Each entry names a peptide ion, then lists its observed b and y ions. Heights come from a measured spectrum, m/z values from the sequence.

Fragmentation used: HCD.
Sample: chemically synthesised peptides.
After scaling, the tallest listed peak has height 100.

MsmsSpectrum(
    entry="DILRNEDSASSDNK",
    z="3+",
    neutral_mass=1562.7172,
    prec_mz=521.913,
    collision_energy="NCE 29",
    peaks=[
    (131.081, 4, "y2++"),
    (147.113, 5, "y1+"),
    (229.118, 26, "b2+"),
    (261.156, 28, "y2+"),
    (275.627, 3, "y5++"),
    (311.146, 2, "y6++"),
    (342.202, 1, "b3+"),
    (371.198, 2, "b6++"),
    (376.183, 7, "y3+"),
    (428.712, 2, "b7++"),
    (463.215, 24, "y4+"),
    (472.228, 4, "b8++"),
    (498.303, 3, "b4+"),
    (550.247, 65, "y5+"),
    (611.768, 13, "y11++"),
    (612.346, 3, "b5+"),
    (621.284, 24, "y6+"),
    (668.310, 100, "y12++"),
    (708.316, 24, "y7+"),
    (709.313, 6, "b13++"),
    (741.389, 8, "b6+"),
    (823.343, 6, "y8+"),
    (856.416, 19, "b7+"),
    (943.448, 12, "b8+"),
    (1014.485, 3, "b9+")
]
)

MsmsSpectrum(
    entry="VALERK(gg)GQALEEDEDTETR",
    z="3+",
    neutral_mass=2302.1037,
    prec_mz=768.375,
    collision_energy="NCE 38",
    peaks=[
    (171.113, 58, "b2+"),
    (175.119, 34, "y1+"),
    (276.167, 79, "y2+"),
    (284.197, 6, "b3+"),
    (405.209, 13, "y3+"),
    (498.783, 3, "b8++"),
    (506.257, 100, "y4+"),
    (534.301, 4, "b9++"),
    (569.341, 15, "b5+"),
    (621.284, 40, "y5+"),
    (655.365, 8, "b11++"),
    (750.326, 74, "y6+"),
    (811.478, 4, "b6+"),
    (865.353, 73, "y7+"),
    (868.500, 12, "b7+"),
    (945.943, 14, "y15++"),
    (994.396, 85, "y8+"),
    (996.559, 17, "b8+"),
    (1067.006, 28, "y17++"),
    (1102.525, 23, "y18++"),
    (1123.439, 97, "y9+"),
    (1180.680, 4, "b10+"),
    (1236.523, 33, "y10+"),
    (1307.560, 19, "y11+"),
    (1492.640, 4, "y13+")
]
)

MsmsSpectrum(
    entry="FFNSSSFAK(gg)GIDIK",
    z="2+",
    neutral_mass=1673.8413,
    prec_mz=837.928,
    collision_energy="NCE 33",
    peaks=[
    (147.113, 52, "y1+"),
    (260.197, 80, "y2+"),
    (295.144, 83, "b2+"),
    (375.224, 50, "y3+"),
    (409.187, 38, "b3+"),
    (488.308, 9, "y4+"),
    (496.219, 14, "b4+"),
    (545.329, 100, "y5+"),
    (633.838, 11, "y11++"),
    (787.467, 52, "y6+"),
    (858.504, 75, "y7+"),
    (1005.573, 52, "y8+"),
    (1092.605, 73, "y9+"),
    (1179.637, 69, "y10+"),
    (1266.669, 67, "y11+"),
    (1380.712, 63, "y12+")
]
)

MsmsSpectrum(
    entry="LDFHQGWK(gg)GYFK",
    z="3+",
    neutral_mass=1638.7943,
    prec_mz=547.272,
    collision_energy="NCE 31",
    peaks=[
    (147.113, 27, "y1+"),
    (229.118, 24, "b2+"),
    (294.181, 26, "y2+"),
    (457.245, 5, "y3+"),
    (471.745, 5, "y6++"),
    (513.246, 7, "b4+"),
    (514.266, 53, "y4+"),
    (564.285, 5, "y8++"),
    (592.286, 6, "b9++"),
    (632.815, 42, "y9++"),
    (641.304, 7, "b5+"),
    (698.326, 13, "b6+"),
    (706.349, 51, "y10++"),
    (747.352, 5, "b11++"),
    (756.404, 24, "y5+"),
    (763.862, 100, "y11++"),
    (884.405, 7, "b7+"),
    (942.483, 8, "y6+"),
    (999.505, 27, "y7+"),
    (1127.563, 15, "y8+")
]
)

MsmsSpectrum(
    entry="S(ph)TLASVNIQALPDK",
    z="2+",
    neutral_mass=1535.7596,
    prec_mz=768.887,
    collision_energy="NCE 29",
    peaks=[
    (147.113, 8, "y1+"),
    (262.140, 3, "y2+"),
    (269.053, 12, "b2+"),
    (359.193, 100, "y3+"),
    (382.137, 39, "b3+"),
    (453.174, 10, "b4+"),
    (472.277, 31, "y4+"),
    (543.314, 13, "y5+"),
    (634.864, 11, "y12++"),
    (671.372, 17, "y6+"),
    (784.456, 11, "y7+"),
    (898.499, 43, "y8+"),
    (997.568, 31, "y9+"),
    (1065.498, 2, "b10+"),
    (1084.600, 78, "y10+"),
    (1155.637, 72, "y11+"),
    (1268.721, 5, "y12+")
]
)

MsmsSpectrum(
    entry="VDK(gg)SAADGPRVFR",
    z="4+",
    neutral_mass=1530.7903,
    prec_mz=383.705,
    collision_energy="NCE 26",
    peaks=[
    (175.119, 3, "y1+"),
    (215.103, 10, "b2+"),
    (229.124, 5, "b3++"),
    (306.503, 1, "y8+++"),
    (330.182, 3, "y9+++"),
    (337.708, 2, "y5++"),
    (366.219, 95, "y6++"),
    (423.733, 32, "y7++"),
    (439.906, 13, "y11+++"),
    (453.233, 6, "b12+++"),
    (457.241, 2, "b3+"),
    (459.251, 100, "y8++"),
    (478.248, 12, "y12+++"),
    (494.770, 45, "y9++"),
    (538.286, 94, "y10++"),
    (544.273, 2, "b4+"),
    (615.310, 2, "b5+")
]
)

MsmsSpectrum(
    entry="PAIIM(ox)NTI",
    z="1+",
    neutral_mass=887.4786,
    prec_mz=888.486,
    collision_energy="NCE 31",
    peaks=[
    (169.097, 58, "b2+"),
    (233.150, 2, "y2+"),
    (282.181, 100, "b3+"),
    (347.193, 4, "y3+"),
    (395.265, 33, "b4+"),
    (494.228, 16, "y4+"),
    (542.301, 24, "b5+"),
    (607.312, 6, "y5+"),
    (656.344, 13, "b6+"),
    (757.391, 8, "b7+")
]
)

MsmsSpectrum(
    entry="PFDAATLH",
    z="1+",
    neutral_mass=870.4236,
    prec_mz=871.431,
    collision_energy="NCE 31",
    peaks=[
    (156.077, 98, "y1+"),
    (245.128, 21, "b2+"),
    (269.161, 37, "y2+"),
    (360.155, 100, "b3+"),
    (370.208, 53, "y3+"),
    (431.193, 73, "b4+"),
    (441.246, 23, "y4+"),
    (502.230, 47, "b5+"),
    (512.283, 31, "y5+"),
    (603.277, 49, "b6+"),
    (627.310, 21, "y6+"),
    (716.361, 20, "b7+")
]
)

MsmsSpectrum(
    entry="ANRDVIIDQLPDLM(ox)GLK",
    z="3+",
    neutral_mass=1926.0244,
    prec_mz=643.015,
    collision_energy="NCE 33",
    peaks=[
    (147.113, 6, "y1+"),
    (260.197, 2, "y2+"),
    (317.218, 6, "y3+"),
    (335.188, 2, "b6++"),
    (391.730, 2, "b7++"),
    (395.212, 30, "y7++"),
    (449.243, 9, "b8++"),
    (451.754, 2, "y8++"),
    (457.215, 8, "b4+"),
    (464.254, 4, "y4+"),
    (513.272, 1, "b9++"),
    (556.284, 23, "b5+"),
    (569.814, 4, "b10++"),
    (577.338, 12, "y5+"),
    (669.368, 72, "b6+"),
    (692.365, 9, "y6+"),
    (782.452, 28, "b7+"),
    (789.417, 100, "y7+"),
    (897.479, 47, "b8+"),
    (902.502, 7, "y8+"),
    (1025.537, 51, "b9+"),
    (1030.560, 1, "y9+"),
    (1138.621, 9, "b10+"),
    (1145.587, 4, "y10+")
]
)

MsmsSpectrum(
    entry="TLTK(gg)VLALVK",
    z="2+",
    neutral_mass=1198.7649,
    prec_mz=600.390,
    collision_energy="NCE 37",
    peaks=[
    (147.113, 81, "y1+"),
    (215.139, 78, "b2+"),
    (246.181, 61, "y2+"),
    (316.187, 9, "b3+"),
    (359.265, 30, "y3+"),
    (430.302, 57, "y4+"),
    (442.800, 9, "y7++"),
    (493.324, 32, "y8++"),
    (527.337, 2, "b9++"),
    (543.386, 73, "y5+"),
    (549.866, 4, "y9++"),
    (558.325, 5, "b4+"),
    (642.455, 100, "y6+"),
    (657.393, 7, "b5+"),
    (841.514, 12, "b7+"),
    (884.593, 47, "y7+"),
    (954.598, 4, "b8+"),
    (985.640, 92, "y8+"),
    (1098.724, 3, "y9+")
]
)